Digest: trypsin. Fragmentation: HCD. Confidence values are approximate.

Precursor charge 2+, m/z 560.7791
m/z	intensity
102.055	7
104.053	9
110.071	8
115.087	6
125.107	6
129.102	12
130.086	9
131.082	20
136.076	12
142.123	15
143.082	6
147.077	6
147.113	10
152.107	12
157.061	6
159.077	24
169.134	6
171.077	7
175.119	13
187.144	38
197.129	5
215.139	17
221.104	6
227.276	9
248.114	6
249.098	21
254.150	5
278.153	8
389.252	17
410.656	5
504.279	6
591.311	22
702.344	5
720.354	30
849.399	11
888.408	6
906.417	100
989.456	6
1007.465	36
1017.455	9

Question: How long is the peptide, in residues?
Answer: It has 10 residues.

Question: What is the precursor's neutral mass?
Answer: 1119.544 Da, the result of (m/z minus 1.00728) times 2.

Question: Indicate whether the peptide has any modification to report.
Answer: No, nothing to report.

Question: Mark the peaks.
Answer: 175.119 y1+, 389.252 y3+, 504.279 y4+, 591.311 y5+, 720.354 y6+, 849.399 y7+, 906.417 y8+, 1007.465 y9+, 215.139 b2+, 702.344 y6-H2O+, 888.408 y8-H2O+, 989.456 y9-H2O+, 197.129 b2-H2O+, 254.150 b3-H2O+, 187.144 a2+, 131.082 internal TG-CO, 159.077 internal TG, 102.055 imm(E)

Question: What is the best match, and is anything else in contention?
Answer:
  LTGEESDTLR (confident, 99%)

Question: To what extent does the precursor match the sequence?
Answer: The error is +2.6 ppm relative to the theoretical m/z of 560.7777.

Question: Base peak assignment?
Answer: m/z 906.417: y8+, the last 8 residues (GEESDTLR), charge 1+.

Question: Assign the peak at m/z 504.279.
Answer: At m/z 504.279 the ion is y4+, which denotes the last 4 residues (DTLR), charge 1+.